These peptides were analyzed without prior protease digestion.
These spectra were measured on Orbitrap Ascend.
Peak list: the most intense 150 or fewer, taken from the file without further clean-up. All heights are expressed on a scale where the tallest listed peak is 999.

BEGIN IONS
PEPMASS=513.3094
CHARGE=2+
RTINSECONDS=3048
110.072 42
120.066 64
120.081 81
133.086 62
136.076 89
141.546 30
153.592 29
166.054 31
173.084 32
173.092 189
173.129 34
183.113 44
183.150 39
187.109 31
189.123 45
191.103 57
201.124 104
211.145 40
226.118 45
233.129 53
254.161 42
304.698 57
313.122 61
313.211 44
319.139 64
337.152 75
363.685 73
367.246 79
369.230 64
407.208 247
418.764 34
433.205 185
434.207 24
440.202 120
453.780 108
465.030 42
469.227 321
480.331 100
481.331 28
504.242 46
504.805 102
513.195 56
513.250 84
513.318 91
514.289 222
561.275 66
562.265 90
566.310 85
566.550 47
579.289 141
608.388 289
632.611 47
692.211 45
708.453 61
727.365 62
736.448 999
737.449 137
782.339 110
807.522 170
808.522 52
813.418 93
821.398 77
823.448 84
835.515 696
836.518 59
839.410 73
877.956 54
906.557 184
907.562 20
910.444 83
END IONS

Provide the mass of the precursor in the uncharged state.
1024.604 Da, obtained as 2 × (m/z − 1.00728).

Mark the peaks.
b6 at 736.45 | b7 at 835.52 | b5 at 608.39 | y2-H2O at 173.09 | b8 at 906.56 | a7 at 807.52 | b6 iso1 at 737.45 | b8++ at 453.78 | b4 at 480.33 | b3 at 367.25 | y1 at 120.07 | a6 at 708.45 | b7 iso1 at 836.52 | y2 at 191.10 | b5++ at 304.70 | a7 iso1 at 808.52 | b2 at 254.16 | int(PI) at 211.15 | int(PI-CO) at 183.15 | b4 iso1 at 481.33 | b8 iso1 at 907.56

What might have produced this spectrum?
RPILQQVAT - 0.99

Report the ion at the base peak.
The signal at m/z 736.448 corresponds to b6, namely the first 6 residues (RPILQQ), charge 1+.

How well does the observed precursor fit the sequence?
Error in ppm: +1.3 (calculated m/z 513.3087).

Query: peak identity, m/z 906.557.
mz=906.557; ion=b8; description=the first 8 residues (RPILQQVA), charge 1+